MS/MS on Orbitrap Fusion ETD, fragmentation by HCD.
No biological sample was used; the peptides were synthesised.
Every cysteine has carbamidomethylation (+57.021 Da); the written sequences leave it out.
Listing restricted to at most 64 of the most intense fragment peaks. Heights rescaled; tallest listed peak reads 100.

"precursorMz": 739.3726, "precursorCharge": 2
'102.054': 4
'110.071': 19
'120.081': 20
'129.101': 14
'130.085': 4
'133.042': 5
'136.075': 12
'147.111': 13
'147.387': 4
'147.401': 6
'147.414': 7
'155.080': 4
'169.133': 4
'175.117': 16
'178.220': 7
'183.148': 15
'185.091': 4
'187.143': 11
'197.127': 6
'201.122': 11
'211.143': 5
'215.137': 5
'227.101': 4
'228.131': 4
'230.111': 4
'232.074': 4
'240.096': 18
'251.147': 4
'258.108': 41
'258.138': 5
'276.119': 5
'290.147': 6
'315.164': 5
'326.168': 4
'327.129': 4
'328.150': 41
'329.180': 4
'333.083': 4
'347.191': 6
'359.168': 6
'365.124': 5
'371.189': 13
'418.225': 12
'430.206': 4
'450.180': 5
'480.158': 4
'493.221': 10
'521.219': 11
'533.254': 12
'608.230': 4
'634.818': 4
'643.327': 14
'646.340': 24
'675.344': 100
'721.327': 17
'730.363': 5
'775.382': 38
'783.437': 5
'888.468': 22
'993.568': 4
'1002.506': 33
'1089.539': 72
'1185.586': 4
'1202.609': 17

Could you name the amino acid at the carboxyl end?
Lysine, K.

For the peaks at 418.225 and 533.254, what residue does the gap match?
A gap of 115.029 fits aspartate (D), residue mass 115.027.

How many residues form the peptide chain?
The peptide has 14 residues.

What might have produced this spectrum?
1. SSTLSNLELDAAEK | 99%

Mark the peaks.
E immonium 102.05, y1-H2O 129.10, y1-NH3 130.09, y1 147.11, internal TL-CO 187.14, internal TL-H2O 197.13, internal LS 201.12, internal TL 215.14, internal NL 228.13, b3-H2O 258.11, b3 276.12, internal LSN 315.16, y3-H2O 329.18, y3 347.19, b4-H2O 371.19, y4 418.23, y5 533.25, y12-H2O^2 643.33, y6 646.34, p-H2O^2 730.36, y7 775.38, y8 888.47, y9 1002.51, y10 1089.54

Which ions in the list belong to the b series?
b3.

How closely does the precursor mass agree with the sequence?
The theoretical value, m/z 739.3727, yields a relative error of -0.1 ppm.

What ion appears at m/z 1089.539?
That peak, m/z 1089.539, is y10: the last 10 residues (SNLELDAAEK), charge 1+.

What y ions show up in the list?
y1, y3, y4, y5, y6, y7, y8, y9 and y10.